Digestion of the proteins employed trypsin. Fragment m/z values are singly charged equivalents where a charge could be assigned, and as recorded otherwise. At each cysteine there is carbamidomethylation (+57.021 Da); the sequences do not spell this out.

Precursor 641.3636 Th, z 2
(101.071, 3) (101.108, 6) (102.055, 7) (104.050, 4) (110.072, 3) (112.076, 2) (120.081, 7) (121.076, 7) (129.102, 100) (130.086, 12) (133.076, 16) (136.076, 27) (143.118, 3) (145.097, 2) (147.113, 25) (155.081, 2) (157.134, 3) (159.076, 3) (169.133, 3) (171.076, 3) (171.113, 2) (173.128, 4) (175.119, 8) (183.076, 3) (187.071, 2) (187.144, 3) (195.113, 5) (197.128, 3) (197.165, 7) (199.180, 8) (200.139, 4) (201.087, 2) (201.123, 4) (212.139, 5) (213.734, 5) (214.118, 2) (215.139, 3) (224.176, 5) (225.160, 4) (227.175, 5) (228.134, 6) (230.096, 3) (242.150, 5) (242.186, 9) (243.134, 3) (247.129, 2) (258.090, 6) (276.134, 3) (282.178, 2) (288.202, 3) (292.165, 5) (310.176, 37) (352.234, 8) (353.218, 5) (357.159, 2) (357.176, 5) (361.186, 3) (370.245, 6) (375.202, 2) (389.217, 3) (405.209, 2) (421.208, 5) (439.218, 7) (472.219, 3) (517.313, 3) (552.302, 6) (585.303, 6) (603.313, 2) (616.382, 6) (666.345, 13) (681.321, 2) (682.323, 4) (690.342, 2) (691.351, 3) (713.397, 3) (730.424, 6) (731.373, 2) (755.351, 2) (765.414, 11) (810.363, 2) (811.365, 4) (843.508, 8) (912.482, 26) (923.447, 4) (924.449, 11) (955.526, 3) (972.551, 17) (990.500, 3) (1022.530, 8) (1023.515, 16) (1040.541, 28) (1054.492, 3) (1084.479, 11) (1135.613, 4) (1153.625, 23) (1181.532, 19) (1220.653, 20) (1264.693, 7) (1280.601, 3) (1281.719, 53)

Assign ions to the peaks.
147.113: y1 +K | 310.176: y2 +Y | 439.218: y3 +Q(+0.98) | 552.302: y4 +L | 666.345: y5 +N | 765.414: y6 +V | 912.482: y7 +F | 1040.541: y8 +Q | 1153.625: y9 +L | 242.186: b2 +KL | 370.245: b3 +Q | 517.313: b4 +F | 616.382: b5 +V | 730.424: b6 +N | 843.508: b7 +L | 972.551: b8 +Q(+0.98) | 1135.613: b9 +Y | 129.102: y1-H2O | 130.086: y1-NH3 | 292.165: y2-H2O | 421.208: y3-H2O | 1023.515: y8-NH3 | 224.176: b2-H2O | 225.160: b2-NH3 | 352.234: b3-H2O | 353.218: b3-NH3 | 713.397: b6-NH3 | 955.526: b8-NH3 | 101.108: a1 | 1281.719: prec | 200.139: int. NL-CO | 214.118: int. VN | 215.139: int. LQ(+0.98)-CO | 228.134: int. NL | 242.150: int. LQ | 243.134: int. LQ(+0.98) | 276.134: int. QF | 357.176: int. NLQ(+0.98) | 361.186: int. FVN | 375.202: int. QFV | 389.217: int. LQF | 101.071: imm Q | 120.081: imm F | 136.076: imm Y

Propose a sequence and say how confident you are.
- KLQFVNLQ(+0.98)YK | almost certain, 99%

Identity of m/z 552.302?
The identity of the m/z 552.302 peak is y4: the last 4 residues (LQYK), charge 1+.